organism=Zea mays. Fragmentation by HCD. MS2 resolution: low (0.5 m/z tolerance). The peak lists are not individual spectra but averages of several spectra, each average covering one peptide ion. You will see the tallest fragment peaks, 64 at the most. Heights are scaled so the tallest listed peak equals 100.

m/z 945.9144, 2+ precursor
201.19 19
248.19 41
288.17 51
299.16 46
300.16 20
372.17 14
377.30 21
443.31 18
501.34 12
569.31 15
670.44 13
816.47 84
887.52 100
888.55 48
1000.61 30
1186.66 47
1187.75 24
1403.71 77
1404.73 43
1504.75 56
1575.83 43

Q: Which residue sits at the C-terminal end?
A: K = lysine.

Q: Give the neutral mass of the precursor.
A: A neutral mass of 1889.814 Da follows from (m/z − 1.00728) × 2.

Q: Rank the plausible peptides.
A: {"WEATGC[Carbamidomethyl]EGLAYFEETK": "very strong, 99%"}

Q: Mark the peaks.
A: {"248.19": "y2", "288.17": "a2", "377.30": "y3", "816.47": "y6", "887.52": "y7", "888.55": "y7 13C", "1000.61": "y8", "1186.66": "y10", "1187.75": "y10 13C", "1403.71": "y12", "1404.73": "y12 13C", "1504.75": "y13", "1575.83": "y14"}

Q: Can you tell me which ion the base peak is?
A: At m/z 887.52: y7, corresponding to the last 7 residues (AYFEETK), charge 1+.